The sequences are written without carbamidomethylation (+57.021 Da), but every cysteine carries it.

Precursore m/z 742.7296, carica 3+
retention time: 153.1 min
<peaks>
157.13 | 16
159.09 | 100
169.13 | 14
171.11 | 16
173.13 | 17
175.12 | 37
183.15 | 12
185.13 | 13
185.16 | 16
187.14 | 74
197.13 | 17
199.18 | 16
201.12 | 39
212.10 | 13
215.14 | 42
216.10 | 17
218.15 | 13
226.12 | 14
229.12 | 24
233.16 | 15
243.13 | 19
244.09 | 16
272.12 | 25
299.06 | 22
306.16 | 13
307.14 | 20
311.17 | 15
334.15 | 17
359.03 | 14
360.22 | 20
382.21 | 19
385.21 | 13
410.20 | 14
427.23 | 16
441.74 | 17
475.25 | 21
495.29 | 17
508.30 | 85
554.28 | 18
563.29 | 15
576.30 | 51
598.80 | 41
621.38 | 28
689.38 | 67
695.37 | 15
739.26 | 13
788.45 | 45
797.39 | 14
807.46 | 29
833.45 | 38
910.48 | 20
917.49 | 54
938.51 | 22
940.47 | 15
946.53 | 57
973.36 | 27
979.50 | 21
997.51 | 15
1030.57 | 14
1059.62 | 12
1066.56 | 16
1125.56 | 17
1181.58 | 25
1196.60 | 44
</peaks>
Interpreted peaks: y2-17 201.12 | y2 218.15 | b3 272.12 | y4 360.22 | b4 385.21 | y5 475.25 | b10-18^2 554.28 | b10^2 563.29 | y6 576.30 | b11^2 598.80 | y7 689.38 | y19^3 695.37 | y8 788.45 | b7 797.39 | b8 910.48 | y9 917.49 | b9-18 979.50 | b9 997.51 | y10 1030.57 | b10 1125.56 | b11 1196.60
Ranked matches:
#1 AAELFHQLSQALEVLTDAAAK (near certain)
Monoisotopic mass: 2225.1692 Da; Protein match: DnaJ homolog subfamily C member 17 (DNAJC17, A0A671XEH5); Measured neutral mass: 2225.167 Da; Stretches of unproven order: F5-Q7, A20-K21

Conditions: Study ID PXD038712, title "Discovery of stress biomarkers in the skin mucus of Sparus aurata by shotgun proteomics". Sample: Sparus aurata. Sample conditions: material: skin mucus; treatment: hypoxia. Digestion protease: trypsin. Data were collected on Q Exactive.